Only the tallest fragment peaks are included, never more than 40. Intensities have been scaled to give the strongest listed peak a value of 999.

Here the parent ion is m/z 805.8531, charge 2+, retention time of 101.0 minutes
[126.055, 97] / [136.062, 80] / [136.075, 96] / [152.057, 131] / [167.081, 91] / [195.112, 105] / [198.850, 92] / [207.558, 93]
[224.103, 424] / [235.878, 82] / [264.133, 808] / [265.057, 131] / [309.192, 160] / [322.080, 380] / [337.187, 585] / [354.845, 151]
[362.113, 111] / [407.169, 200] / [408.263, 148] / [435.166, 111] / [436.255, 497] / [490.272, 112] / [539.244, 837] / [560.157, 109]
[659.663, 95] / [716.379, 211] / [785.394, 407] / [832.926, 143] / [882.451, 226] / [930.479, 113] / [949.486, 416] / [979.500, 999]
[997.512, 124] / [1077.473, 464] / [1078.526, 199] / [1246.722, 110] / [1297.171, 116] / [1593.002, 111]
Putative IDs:
- S(ph)PGLVPPS(ph)PEFAPR (0.99)
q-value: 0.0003; From protein: Zinc finger protein 768 (ZNF768, Q9H5H4); Organism: Homo sapiens; Neutral mass: 1609.692 Da
Identified fragments:
- b2-H3PO4, 167.081
- internal PP, 195.112
- b3-H3PO4, 224.103
- b2, 265.057
- b3, 322.080
- b4-H3PO4, 337.187
- internal PPS(ph), 362.113
- a4, 407.169
- b4, 435.166
- b5-H3PO4, 436.255
- y4, 490.272
- y9²⁺, 539.244
- y6, 716.379
- y7-H3PO4, 785.394
- y8-H3PO4, 882.451
- y9-H3PO4, 979.500
- y9, 1077.473

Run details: Material from Homo sapiens was analysed. Conditions of this sample: strain: Nalm-6; material: leukaemia cells isolated from co-culture; health: acute lymphoblastic leukaemia; medium: RPMI 1640 with 10% FBS; extract: phosphopeptides (TiO2 enrichment). The proteins had been digested by trypsin. MS instrument: Q Exactive | fragmentation: HCD.